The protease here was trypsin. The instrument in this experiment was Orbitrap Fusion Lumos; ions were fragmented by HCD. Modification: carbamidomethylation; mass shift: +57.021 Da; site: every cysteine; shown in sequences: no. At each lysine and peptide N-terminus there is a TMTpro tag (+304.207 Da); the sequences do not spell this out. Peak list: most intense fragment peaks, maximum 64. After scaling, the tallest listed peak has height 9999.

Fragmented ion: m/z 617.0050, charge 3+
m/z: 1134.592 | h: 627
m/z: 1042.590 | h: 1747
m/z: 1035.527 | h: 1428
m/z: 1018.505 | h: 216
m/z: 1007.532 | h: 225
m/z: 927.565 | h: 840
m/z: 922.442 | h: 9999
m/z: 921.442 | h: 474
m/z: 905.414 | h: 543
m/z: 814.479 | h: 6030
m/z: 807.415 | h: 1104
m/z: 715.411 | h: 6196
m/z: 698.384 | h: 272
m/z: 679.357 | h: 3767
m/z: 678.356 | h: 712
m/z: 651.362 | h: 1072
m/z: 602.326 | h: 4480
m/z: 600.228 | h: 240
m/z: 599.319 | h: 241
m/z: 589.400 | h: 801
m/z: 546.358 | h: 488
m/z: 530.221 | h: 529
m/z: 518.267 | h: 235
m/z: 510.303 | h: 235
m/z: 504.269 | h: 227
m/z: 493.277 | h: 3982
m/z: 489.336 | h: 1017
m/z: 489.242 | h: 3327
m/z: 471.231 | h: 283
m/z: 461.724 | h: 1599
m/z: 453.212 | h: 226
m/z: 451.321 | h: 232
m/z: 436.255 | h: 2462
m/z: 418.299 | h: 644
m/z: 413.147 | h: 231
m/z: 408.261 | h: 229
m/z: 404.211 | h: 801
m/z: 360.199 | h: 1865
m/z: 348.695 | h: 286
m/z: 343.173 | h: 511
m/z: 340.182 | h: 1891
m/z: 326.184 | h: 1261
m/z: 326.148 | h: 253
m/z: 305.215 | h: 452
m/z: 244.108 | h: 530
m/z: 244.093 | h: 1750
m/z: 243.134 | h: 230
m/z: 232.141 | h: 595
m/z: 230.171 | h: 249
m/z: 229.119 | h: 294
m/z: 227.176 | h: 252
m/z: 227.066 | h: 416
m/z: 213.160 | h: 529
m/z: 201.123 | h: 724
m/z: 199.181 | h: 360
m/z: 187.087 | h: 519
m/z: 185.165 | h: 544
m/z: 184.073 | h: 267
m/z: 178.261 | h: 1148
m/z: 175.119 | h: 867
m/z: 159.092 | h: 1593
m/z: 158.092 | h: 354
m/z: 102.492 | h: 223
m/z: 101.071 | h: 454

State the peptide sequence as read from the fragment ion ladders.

With m/z 617.0050 and charge 3+, the precursor has a neutral mass of 1847.993 Da.

The y series goes from the C-terminus, and its starting value is water plus a proton (19.018):
y1 175.119: +156.101 = R
y2 232.141: +57.022 = G
y3 360.199: +128.058 = Q
y4 489.242: +129.043 = E
y5 602.326: +113.084 = L/I
y6 715.411: +113.085 = L/I
y7 814.479: +99.068 = V
y8 927.565: +113.086 = L/I
y9 1042.590: +115.025 = D
Step from the final y ion to the whole peptide (MH+): 806.41 = residues left unassigned

b ions, from the N-terminus, starting at a proton (1.007):
b1 436.255: +435.248 = M with the terminal +304.21
b2 493.277: +57.022 = G
b3 679.357: +186.080 = W
b4 807.415: +128.058 = Q
b5 922.442: +115.027 = D
b6 1035.527: +113.085 = L/I
b7 1134.592: +99.065 = V

Peptide: MGWQDIVLLEQGR | calculated mass: 1847.989 Da. The ladders do not distinguish L from I.

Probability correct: 0.99
Peak assignments: 922.442 is b5; 715.411 is y6; 814.479 is y7; 602.326 is y5; 493.277 is b2; 679.357 is b3; 489.242 is y4; 436.255 is b1; 360.199 is y3; 244.093 is internal QD; 1042.590 is y9; 159.092 is W immonium; 1035.527 is b6; 807.415 is b4; 651.362 is a3; 175.119 is y1; 927.565 is y8; 201.123 is internal DI-28; 1134.592 is b7; 232.141 is y2; 185.165 is internal IV-28; 905.414 is b5-17; 244.108 is internal GW; 213.160 is internal IV; 343.173 is y3-17; 101.071 is Q immonium; 305.215 is whole tag; 199.181 is internal LL-28; 158.092 is y1-17; 229.119 is internal DI; 471.231 is y4-18; 698.384 is y6-17; 227.176 is internal LL; 243.134 is internal LE; 408.261 is a1; 1007.532 is a6; 1018.505 is b6-17